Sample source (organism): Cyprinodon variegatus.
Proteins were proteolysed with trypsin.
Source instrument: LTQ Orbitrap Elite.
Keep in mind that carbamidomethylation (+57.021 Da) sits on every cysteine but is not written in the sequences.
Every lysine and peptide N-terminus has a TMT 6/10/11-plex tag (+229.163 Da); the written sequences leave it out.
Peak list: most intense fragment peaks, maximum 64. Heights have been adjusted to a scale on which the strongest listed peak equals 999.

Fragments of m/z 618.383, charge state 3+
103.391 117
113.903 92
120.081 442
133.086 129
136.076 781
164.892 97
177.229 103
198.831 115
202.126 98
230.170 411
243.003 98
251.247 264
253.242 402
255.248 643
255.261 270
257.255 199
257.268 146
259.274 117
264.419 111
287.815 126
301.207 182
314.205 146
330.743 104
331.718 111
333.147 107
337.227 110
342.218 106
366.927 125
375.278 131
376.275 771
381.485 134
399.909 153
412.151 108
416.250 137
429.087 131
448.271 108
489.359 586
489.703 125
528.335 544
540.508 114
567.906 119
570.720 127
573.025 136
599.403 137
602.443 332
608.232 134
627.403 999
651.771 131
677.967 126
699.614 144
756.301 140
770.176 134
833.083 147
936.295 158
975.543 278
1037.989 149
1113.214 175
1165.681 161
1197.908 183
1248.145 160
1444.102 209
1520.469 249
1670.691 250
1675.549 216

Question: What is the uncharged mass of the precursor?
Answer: 1852.127 Da. Working: subtract the proton mass 1.00728 from the m/z, then multiply by 3.

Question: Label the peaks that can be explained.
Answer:
mz,ion
376.28,y1 +K
489.36,y2 +I
602.44,y3 +L
301.21,b1 +A
528.34,b4 +VGA
627.40,b5 +V
975.54,b9
120.08,imm F
136.08,imm Y
230.17,intact tag

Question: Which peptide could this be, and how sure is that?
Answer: {"AVGAVFGGSYLLIK": "firm"}

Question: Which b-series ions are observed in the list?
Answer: b1, b4, b5 and b9.

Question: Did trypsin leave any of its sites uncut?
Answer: No, none.